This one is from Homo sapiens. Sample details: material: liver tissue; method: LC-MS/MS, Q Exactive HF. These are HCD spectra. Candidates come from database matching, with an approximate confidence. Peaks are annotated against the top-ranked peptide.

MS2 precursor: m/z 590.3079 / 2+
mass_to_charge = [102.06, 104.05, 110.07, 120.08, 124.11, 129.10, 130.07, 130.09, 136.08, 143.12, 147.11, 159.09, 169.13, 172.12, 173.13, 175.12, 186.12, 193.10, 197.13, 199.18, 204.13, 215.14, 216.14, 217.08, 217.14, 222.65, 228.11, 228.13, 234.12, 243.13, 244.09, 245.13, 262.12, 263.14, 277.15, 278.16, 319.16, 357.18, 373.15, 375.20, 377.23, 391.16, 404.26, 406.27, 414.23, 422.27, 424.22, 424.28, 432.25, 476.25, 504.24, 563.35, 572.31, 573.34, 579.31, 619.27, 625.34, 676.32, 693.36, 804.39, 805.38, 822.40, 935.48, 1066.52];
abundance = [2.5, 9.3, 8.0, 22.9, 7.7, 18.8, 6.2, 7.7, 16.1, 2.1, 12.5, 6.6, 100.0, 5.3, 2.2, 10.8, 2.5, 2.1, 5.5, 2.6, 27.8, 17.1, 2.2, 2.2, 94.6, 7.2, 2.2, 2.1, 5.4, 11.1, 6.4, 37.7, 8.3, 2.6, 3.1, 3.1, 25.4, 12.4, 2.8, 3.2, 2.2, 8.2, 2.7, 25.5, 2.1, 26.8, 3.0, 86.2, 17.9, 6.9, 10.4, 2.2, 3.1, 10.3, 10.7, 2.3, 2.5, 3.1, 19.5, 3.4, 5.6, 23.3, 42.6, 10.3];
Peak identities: y1 +K 147.11, y2 +G 204.13, y3 +D 319.16, y4 +I 432.25, y5 +F 579.31, y6 +N 693.36, y7 +E 822.40, y8 +L 935.48, y9 +M 1066.52, b2 +LM 245.13, y1-H2O 129.10, y1-NH3 130.09, y2-H2O 186.12, y4-H2O 414.23, y6-NH3 676.32, y7-H2O 804.39, y7-NH3 805.38, a2 217.14, int. LE-CO 215.14, int. NF-CO 234.12, int. LE 243.13, int. EN 244.09, int. NF 262.12, int. LEN 357.18, int. ENF-H2O 373.15, int. NFI 375.20, int. ENF 391.16, int. LENF 504.24, imm E 102.06, imm M 104.05, imm F 120.08
Hits:
1. LMLENFIDGK - 0.99
Elemental formula: C53H86N12O16S
Calculated monoisotopic mass: 1178.6005 Da
Intensity explained: 57%
Bond coverage: 9 of 9
Measured neutral mass: 1178.601 Da